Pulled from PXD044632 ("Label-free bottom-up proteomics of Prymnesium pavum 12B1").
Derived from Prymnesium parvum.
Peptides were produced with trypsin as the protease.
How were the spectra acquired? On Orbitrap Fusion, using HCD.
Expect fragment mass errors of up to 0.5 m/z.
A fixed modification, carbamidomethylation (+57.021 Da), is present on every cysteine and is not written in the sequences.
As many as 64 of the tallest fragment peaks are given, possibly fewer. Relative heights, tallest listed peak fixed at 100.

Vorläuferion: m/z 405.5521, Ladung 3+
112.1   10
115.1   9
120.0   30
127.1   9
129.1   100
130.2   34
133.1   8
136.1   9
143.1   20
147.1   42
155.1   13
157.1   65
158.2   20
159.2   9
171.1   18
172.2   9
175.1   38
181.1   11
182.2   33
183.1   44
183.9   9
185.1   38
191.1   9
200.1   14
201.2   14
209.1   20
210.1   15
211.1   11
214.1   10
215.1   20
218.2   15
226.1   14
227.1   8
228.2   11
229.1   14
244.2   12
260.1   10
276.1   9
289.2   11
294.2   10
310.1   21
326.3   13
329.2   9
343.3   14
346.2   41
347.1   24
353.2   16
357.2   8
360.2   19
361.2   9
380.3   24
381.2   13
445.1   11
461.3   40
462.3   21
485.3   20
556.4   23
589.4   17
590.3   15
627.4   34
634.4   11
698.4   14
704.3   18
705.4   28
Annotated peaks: 175.1 = y1 | 289.2 = y2 | 346.2 = y3 | 461.3 = y4 | 589.4 = y5 | 704.3 = y6 | 228.2 = b2 | 157.1 = y1-H2O | 380.3 = b4-H2O
Possible sequences:
#1 QVVAIDKDGNR: 99%
Modified residues: none
Chemical formula: C50H87N17O18
Share of listed intensity explained: 21%
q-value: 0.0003
Precursor neutral mass: 1213.634 Da
Stretches of unproven order: Q1-V2, V3-I5